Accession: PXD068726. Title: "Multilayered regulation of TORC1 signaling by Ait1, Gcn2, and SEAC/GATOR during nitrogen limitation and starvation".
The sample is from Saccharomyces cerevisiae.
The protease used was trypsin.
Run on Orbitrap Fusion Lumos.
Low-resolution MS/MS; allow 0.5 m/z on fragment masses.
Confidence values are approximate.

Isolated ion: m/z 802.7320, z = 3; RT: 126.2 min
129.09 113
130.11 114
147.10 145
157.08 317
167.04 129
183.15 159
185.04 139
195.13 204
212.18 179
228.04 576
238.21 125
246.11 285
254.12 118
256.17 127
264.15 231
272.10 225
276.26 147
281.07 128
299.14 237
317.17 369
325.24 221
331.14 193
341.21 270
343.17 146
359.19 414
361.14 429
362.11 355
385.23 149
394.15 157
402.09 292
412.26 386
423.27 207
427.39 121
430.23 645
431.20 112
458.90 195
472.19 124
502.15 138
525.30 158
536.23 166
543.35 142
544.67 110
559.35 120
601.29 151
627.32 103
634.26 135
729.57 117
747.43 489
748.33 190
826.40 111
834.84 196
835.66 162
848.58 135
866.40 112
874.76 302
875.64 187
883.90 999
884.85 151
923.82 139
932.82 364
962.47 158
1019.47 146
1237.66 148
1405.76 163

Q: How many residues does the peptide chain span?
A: 23 amino acid residues.

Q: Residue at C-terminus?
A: K, lysine.

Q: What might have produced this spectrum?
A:
1) SSAIAIPPPS[+79.9663]PASSTNTPNLFEK (90%)

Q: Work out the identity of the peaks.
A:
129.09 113 y(1)-H2O
130.11 114 y(1)-NH3
147.10 145 y(1)
157.08 317 b(2)-H2O
167.04 129 n/a
183.15 159 n/a
185.04 139 n/a
195.13 204 n/a
212.18 179 y(3)(2+)
228.04 576 b(3)-H2O
238.21 125 n/a
246.11 285 b(3)
254.12 118 n/a
256.17 127 n/a
264.15 231 n/a
272.10 225 n/a
276.26 147 y(2)
281.07 128 n/a
299.14 237 n/a
317.17 369 n/a
325.24 221 n/a
331.14 193 n/a
341.21 270 b(4)-H2O
343.17 146 n/a
359.19 414 b(4)
361.14 429 n/a
362.11 355 n/a
385.23 149 n/a
394.15 157 n/a
402.09 292 n/a
412.26 386 b(5)-H2O
423.27 207 y(3)
427.39 121 n/a
430.23 645 b(5)
431.20 112 b(5) iso1
458.90 195 n/a
472.19 124 n/a
502.15 138 n/a
525.30 158 b(6)-H2O
536.23 166 y(4)
543.35 142 b(6)
544.67 110 n/a
559.35 120 n/a
601.29 151 n/a
627.32 103 n/a
634.26 135 n/a
729.57 117 n/a
747.43 489 y(6)
748.33 190 y(6) iso1
826.40 111 y(15)-H2O(2+)
834.84 196 n/a
835.66 162 n/a
848.58 135 y(7)
866.40 112 n/a
874.76 302 n/a
875.64 187 n/a
883.90 999 y(16)(2+)
884.85 151 n/a
923.82 139 n/a
932.82 364 y(17)(2+)
962.47 158 y(8)
1019.47 146 n/a
1237.66 148 y(11)
1405.76 163 y(13)

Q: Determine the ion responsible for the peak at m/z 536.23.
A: Ion: y(4). m/z: 536.23. Corresponds to the last 4 residues (LFEK), charge 1+.

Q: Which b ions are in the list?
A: b3, b4, b5 and b6.

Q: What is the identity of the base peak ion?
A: At m/z 883.90 the ion is y(16)(2+), which denotes the last 16 residues (PPSPASSTNTPNLFEK), charge 2+.

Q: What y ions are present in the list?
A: y1, y2, y3, y4, y6, y7, y8, y11, y13, y16 and y17.